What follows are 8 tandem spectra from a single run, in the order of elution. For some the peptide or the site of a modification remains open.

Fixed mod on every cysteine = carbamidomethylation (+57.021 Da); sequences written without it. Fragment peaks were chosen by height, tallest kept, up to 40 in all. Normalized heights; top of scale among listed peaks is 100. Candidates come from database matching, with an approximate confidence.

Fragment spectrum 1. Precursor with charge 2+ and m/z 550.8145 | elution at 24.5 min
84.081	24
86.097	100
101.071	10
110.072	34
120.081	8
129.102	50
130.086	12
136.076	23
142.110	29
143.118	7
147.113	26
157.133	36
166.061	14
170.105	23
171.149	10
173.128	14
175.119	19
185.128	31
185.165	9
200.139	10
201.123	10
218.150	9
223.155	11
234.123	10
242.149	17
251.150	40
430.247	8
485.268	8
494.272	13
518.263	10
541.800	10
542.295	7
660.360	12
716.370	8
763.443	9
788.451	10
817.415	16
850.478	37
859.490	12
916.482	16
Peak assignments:
y1	175.119
y7	763.443
y8	850.478
y9^2+	494.272
b2	251.150
y9-18^2+	485.268
a2	223.155
precursor-17^2+	542.295
IA-28 internal	157.133
IA internal	185.128
imm. L/I	86.097
imm. H	110.072
imm. Y	136.076
Plausible peptides: {"LHSAVIAYAR": "80%"}
Likely interfering peptide: GAIAKAEELAK (2+, m/z 550.82): y1 147.113, y2 218.150, b3 242.149, y6 660.360, y7 788.451, y8 859.490

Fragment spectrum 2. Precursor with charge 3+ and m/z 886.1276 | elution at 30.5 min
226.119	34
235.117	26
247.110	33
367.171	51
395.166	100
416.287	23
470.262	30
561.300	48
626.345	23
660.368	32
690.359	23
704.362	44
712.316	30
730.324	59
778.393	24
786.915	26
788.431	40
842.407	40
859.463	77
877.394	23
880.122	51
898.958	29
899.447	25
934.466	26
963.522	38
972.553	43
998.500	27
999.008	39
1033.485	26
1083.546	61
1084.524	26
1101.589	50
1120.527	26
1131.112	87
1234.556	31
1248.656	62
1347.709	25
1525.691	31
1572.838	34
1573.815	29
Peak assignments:
y5	561.300
y6	660.368
y7	788.431
y8	859.463
y9	972.553
y10	1101.589
y11	1248.656
y12	1347.709
y14	1572.838
y14^2+	786.915
y17^2+	963.522
y20^2+	1131.112
b4	395.166
b7	730.324
b10	1083.546
b13^2+	704.362
b15^2+	842.407
b16^2+	898.958
b17^2+	934.466
b18^2+	998.500
b7-18	712.316
a4	367.171
precursor-17^3+	880.122
PQ internal	226.119
HP internal	235.117
b18^2+ 13C	999.008
Plausible peptides: {"GAEHPHTPQKPQVFEIAQVSQQAK isolated at M+1": "90%"}
Elemental formula: C117H183N35O36

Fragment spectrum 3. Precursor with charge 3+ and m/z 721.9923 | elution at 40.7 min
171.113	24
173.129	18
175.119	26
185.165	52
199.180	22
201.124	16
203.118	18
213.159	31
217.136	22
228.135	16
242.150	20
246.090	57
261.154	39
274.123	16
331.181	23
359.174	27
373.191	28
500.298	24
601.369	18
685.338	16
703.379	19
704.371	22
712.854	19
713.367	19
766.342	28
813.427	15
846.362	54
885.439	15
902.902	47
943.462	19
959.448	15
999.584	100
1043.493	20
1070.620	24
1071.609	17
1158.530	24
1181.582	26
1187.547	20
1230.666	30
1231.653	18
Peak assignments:
y2	261.154
y5	685.338
y6	813.427
y9	1187.547
y12^2+	766.342
y13^2+	846.362
y14^2+	902.902
y15^2+	959.448
b3	246.090
b4	359.174
a4	331.181
Plausible peptides: {"GGMILCSQEMQDKYNFNK isolated at M+1": "90%"}
Elemental formula: C91H143N25O30S3

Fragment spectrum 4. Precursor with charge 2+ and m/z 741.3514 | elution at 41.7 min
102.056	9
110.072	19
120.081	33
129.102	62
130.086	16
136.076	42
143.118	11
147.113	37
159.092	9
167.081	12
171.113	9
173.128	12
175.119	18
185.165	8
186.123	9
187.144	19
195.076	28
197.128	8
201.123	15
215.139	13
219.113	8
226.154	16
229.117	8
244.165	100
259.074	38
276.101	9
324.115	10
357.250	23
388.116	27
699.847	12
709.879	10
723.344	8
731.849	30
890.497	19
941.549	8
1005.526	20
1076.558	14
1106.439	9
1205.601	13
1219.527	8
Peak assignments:
y1	147.113
y2	244.165
y3	357.250
y8	890.497
y9	1005.526
y10	1076.558
y11	1205.601
b2	276.101
y1-18	129.102
y1-17	130.086
y2-18	226.154
b2-17	259.074
b3-17	388.116
b10-18	1106.439
b11-18	1219.527
precursor-18^2+	731.849
EV-28 internal	201.123
EV internal	229.117
imm. E	102.056
imm. F	120.081
Plausible peptides: {"QM[Oxidation]EADGTFEVLPK isolated at M+1": "99%"}
Elemental formula: C64H101N15O23S

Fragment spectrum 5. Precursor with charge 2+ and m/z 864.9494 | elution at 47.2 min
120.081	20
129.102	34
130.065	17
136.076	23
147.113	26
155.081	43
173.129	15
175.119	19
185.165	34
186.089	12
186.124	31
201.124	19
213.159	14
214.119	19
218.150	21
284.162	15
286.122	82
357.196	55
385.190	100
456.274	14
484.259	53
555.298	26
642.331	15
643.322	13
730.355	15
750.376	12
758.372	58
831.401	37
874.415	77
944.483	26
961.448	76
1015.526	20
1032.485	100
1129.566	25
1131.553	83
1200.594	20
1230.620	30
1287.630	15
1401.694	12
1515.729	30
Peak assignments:
y1	147.113
y2	218.150
y8	874.415
y9	961.448
y10	1032.485
y11	1131.553
y12	1230.620
y15	1515.729
y15^2+	758.372
b2	213.159
y1-18	129.102
y2-17	201.124
a2	185.165
PG internal	155.081
PGM internal	286.122
PGMV internal	385.190
PGMVV internal	484.259
PGMVVA internal	555.298
Plausible peptides: {"VIPGMVVASPSDDIEAK isolated at M+1": "99%"}
Elemental formula: C75H126N18O26S

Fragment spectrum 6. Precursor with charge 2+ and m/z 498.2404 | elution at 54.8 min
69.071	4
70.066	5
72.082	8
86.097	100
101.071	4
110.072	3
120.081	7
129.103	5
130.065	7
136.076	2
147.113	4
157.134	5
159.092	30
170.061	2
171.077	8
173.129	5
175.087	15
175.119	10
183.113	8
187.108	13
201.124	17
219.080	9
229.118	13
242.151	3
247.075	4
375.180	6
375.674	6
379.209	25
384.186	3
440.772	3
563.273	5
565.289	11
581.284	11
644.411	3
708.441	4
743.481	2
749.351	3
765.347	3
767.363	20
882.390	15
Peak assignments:
y1	175.119
y3	379.209
y4	581.284
y5	767.363
y5^2+	384.186
y6	882.390
b2	229.118
y4-18	563.273
y5-17^2+	375.674
a2	201.124
imm. L/I	86.097
imm. F	120.081
imm. W	159.092
Plausible peptides: {"IDWW[Oxidation]GFR": "55%", "IDW[Oxidation]WGFR": "20%"}
The site of the modification is ambiguous.

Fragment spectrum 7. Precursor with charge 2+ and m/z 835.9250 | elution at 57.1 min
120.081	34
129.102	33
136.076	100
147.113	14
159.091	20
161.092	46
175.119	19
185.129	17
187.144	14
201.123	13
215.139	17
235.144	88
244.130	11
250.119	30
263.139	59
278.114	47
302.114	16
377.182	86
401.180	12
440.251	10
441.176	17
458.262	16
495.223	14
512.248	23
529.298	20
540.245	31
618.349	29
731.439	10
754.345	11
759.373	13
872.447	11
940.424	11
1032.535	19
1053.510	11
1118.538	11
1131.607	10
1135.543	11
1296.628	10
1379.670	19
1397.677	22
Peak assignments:
y2	161.092
y6	618.349
y7	731.439
y9	1032.535
y10	1131.607
b2	263.139
b3	377.182
b4	540.245
b6	754.345
b7	940.424
b8	1053.510
b10	1296.628
b11	1397.677
b11-18	1379.670
a2	235.144
a4	512.248
IA internal	185.129
TI-28 internal	187.144
TI internal	215.139
KD internal	244.130
YN-28 internal	250.119
YN internal	278.114
DW internal	302.114
VDW internal	401.180
YNY internal	441.176
IKDT internal	458.262
imm. Y	136.076
imm. W	159.091
Plausible peptides: {"VYNYVDWIKDTIAA": "99%"}
Elemental formula: C79H115N17O23; Peptide ends: one end was not made by the enzyme

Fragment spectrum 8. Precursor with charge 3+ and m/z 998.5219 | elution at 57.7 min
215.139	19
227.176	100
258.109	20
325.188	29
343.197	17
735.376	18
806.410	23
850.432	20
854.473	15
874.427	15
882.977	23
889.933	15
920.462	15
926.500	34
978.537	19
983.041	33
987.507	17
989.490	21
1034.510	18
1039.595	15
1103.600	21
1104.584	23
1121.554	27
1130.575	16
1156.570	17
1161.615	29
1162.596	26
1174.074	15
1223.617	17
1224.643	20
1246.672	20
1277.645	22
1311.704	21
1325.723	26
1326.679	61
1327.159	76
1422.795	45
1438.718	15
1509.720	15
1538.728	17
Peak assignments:
y8	850.432
y9	978.537
y12	1325.723
y16^2+	854.473
y17^2+	882.977
y18^2+	926.500
y19^2+	983.041
y20^2+	1039.595
y22^2+	1161.615
y24^2+	1246.672
b3	258.109
Plausible peptides: {"EAGIEGLDEILSGPTAITFVKGDFIEAAK isolated at M+2": "90%"}
Elemental formula: C135H215N31O45

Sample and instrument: The digest was prepared with trypsin.